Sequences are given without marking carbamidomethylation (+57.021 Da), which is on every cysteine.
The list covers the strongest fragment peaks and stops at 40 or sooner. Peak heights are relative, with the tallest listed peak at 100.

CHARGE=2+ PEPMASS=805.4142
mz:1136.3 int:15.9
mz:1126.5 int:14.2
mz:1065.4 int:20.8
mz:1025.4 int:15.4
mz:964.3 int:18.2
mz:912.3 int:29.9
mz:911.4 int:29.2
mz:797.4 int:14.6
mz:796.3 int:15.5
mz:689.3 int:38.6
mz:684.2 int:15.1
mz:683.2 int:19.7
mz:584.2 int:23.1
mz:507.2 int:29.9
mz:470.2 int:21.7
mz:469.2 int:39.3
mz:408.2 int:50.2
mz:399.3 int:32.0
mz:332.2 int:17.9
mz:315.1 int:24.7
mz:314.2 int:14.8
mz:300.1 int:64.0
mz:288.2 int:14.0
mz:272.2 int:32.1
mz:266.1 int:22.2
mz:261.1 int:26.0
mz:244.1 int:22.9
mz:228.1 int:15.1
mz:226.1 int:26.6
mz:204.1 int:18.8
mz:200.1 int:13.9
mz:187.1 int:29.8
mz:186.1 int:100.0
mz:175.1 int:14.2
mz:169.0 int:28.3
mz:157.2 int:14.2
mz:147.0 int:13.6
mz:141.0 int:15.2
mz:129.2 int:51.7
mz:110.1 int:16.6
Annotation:
147.0	y1 +K
204.1	y2 +G
332.2	y3 +Q
469.2	y4 +H
584.2	y5 +D
683.2	y6 +V
911.4	y8 +DI
186.1	b2 +AN
129.2	y1-H2O
314.2	y3-H2O
315.1	y3-NH3
169.0	b2-NH3
110.1	immonium H
Best hit: ANLGETIDIVDHQGK - 99%
Modified residues: none
Monoisotopic mass: 1608.8107 Da
Precursor error: +1.9 ppm
Share of listed intensity explained: 38%
Backbone bonds with an ion: 8 of 14
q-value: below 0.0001
Measured neutral mass: 1608.814 Da
Residues the ladder does not order: A1-N2, L3-I7, D8-I9

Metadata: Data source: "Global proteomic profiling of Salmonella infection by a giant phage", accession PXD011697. The sample material stems from Salmonella phage SPN3US. Conditions of this sample: material: cells; medium: M9CA medium with glucose. enzyme=trypsin. Run on Orbitrap Fusion Lumos. Fragment m/z values are accurate only to about 0.5.